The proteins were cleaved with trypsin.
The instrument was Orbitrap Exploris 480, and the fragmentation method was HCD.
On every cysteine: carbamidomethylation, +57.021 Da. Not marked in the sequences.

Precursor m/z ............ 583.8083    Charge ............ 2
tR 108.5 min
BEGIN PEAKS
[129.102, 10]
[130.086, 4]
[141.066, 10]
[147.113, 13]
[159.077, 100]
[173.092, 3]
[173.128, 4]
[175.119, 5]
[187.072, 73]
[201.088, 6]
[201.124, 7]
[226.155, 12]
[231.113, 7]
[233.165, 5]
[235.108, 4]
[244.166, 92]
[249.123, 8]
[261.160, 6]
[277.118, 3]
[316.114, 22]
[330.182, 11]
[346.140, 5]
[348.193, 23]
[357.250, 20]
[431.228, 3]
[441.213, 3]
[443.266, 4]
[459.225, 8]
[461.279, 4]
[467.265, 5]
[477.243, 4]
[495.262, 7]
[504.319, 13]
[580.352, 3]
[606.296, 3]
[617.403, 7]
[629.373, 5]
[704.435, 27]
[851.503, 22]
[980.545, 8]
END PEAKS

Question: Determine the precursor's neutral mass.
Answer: 1165.602 Da [(m/z − 1.00728) × 2].

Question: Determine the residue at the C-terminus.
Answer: Lysine [K].

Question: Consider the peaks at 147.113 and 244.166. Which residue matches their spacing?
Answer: The gap equals 97.053 and corresponds to proline (P), which has a residue mass of 97.053.

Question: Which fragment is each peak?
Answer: 129.102 is y1-H2O+ | 130.086 is y1-NH3+ | 147.113 is y1+ | 159.077 is a2+ | 173.092 is internal-AE-CO | 173.128 is internal-SL-CO | 187.072 is b2+ | 201.088 is internal-AE | 201.124 is internal-SL | 226.155 is y2-H2O+ | 233.165 is internal-LF-CO | 235.108 is internal-FS | 244.166 is y2+ | 249.123 is internal-EF-CO | 261.160 is internal-LF | 277.118 is internal-EF | 316.114 is b3+ | 330.182 is internal-FSL-H2O | 348.193 is internal-FSL | 357.250 is y3+ | 461.279 is internal-SLFL | 495.262 is internal-FSLF | 504.319 is y4+ | 617.403 is y5+ | 704.435 is y6+ | 851.503 is y7+ | 980.545 is y8+

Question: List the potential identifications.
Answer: DAEFSLFLPK
Chance of being right: 99%

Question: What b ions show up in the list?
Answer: b2 and b3.

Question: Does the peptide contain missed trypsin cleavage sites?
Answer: Missed sites: 0.

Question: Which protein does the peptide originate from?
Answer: Phenoloxidase subunit 2 (Q27452), residues 80 to 89; number of other genes with the same peptide: 2.

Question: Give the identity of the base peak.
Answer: That peak, m/z 159.077, is a2+: the first 2 residues (DA), charge 1+, minus CO.